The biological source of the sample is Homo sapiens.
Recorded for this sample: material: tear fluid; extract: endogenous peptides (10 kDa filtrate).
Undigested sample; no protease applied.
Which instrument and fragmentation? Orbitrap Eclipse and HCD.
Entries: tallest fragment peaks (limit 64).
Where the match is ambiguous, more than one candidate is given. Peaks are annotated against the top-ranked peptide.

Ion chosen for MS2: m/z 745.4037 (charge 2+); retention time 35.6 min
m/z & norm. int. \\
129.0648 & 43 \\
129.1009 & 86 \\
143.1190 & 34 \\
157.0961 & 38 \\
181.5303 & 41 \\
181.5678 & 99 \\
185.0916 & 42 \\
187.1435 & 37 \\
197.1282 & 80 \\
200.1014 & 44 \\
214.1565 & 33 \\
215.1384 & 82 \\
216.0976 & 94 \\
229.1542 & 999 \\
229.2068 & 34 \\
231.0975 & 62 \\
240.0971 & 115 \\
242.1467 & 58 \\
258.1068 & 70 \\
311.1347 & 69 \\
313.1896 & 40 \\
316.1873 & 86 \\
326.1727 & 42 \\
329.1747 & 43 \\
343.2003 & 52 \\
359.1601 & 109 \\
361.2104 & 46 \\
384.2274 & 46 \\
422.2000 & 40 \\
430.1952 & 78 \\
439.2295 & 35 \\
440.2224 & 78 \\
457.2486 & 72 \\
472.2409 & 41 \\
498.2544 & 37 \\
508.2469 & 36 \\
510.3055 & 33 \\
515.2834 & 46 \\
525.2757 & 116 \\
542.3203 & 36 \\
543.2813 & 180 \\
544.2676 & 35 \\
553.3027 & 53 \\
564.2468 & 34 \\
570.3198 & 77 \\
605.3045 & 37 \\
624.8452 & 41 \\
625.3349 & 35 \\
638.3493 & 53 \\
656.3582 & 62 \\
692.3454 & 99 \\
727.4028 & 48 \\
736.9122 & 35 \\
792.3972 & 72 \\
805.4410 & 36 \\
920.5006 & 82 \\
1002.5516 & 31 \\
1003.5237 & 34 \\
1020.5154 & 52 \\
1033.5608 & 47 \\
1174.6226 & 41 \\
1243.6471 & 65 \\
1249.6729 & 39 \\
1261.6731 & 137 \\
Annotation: 229.1542 (y2 +PL) | 316.1873 (y3 +S) | 792.3972 (y7) | 920.5006 (y8 +K) | 1033.5608 (y9 +L) | 624.8452 (y11++ +TN) | 129.0648 (b2 +AG) | 242.1467 (b3 +I) | 343.2003 (b4 +T) | 457.2486 (b5 +N) | 570.3198 (b6 +L) | 1174.6226 (b11) | 1261.6731 (b12 +S) | 439.2295 (b5-H2O) | 440.2224 (b5-NH3) | 553.3027 (b6-NH3) | 1243.6471 (b12-H2O) | 214.1565 (a3) | 157.0961 (internal-SP-CO) | 185.0916 (internal-SP) | 187.1435 (internal-IT-CO) | 197.1282 (internal-IT-H2O) | 215.1384 (internal-IT) | 216.0976 (internal-TN)
Putative peptide: AGITNLKKC(cam)STSPL - 99%
Modified residues: carbamidomethylation on C9
Elemental formula: C63H112N18O21S
Mass error: -2.8 ppm
Intensity explained: 52%
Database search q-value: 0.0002
Protein: Lactotransferrin (LTF, P02788)
Position in protein: 688-701
Measured neutral mass: 1488.793 Da
Residues whose order the peaks leave open: A1-G2, K8-T11, P13-L14